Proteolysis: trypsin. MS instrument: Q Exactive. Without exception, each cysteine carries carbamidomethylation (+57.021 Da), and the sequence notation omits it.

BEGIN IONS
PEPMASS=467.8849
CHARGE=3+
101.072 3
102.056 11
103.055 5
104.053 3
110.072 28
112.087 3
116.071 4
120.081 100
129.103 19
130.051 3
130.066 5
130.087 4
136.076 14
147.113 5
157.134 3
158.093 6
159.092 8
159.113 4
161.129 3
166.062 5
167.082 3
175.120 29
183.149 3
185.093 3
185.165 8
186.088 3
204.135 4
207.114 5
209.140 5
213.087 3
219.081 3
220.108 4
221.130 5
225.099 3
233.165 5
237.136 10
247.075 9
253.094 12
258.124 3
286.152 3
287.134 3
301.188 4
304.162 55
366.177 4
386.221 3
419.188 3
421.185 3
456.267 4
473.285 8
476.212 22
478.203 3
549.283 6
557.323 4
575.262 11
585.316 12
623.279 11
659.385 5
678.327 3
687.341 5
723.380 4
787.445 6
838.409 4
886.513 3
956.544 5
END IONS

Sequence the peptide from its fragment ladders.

Precursor: m/z 467.8849; charge: 3+; neutral mass: 1400.633 Da.

From a start of water plus a proton (19.018), the y ions read from the C-terminal end:
y1 175.120: +156.102 = R
y2 304.162: +129.042 = E
y3 419.188: +115.026 = D
y4 476.212: +57.024 = G
y5 623.279: +147.067 = F
Gap between the last y ion and the whole peptide (MH+): 778.36 = a stretch that the mass alone does not identify

b-ion ladder, read starting at the N-terminus, from a single proton (1.007):
b? 386.221: +385.214 = a stretch that the mass alone does not identify
b? 549.283: +163.062 = Y
b? 678.327: +129.044 = E

Between the cleavages of b 678.327 and y 623.279, by the precursor mass: 101.04 = T

Sequence with mass gaps: (385.214 Da)YETFGDER.

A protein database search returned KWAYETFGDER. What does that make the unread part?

KWA weighs 385.211, for the gap of 385.214.
Calculated mass 1400.636 Da; observed 1400.633 Da.

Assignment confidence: very strong
Peak assignments: y1 (175.120), y2 (304.162), y3 (419.188), y4 (476.212), y5 (623.279), b2++ (158.093), b3 (386.221), b4 (549.283), b5 (678.327), y2-H2O (286.152), y2-NH3 (287.134), internal WA (258.124), internal WAY (421.185), E immonium (102.056), R-NH3 immonium (112.087), F immonium (120.081), Y immonium (136.076), W immonium (159.092)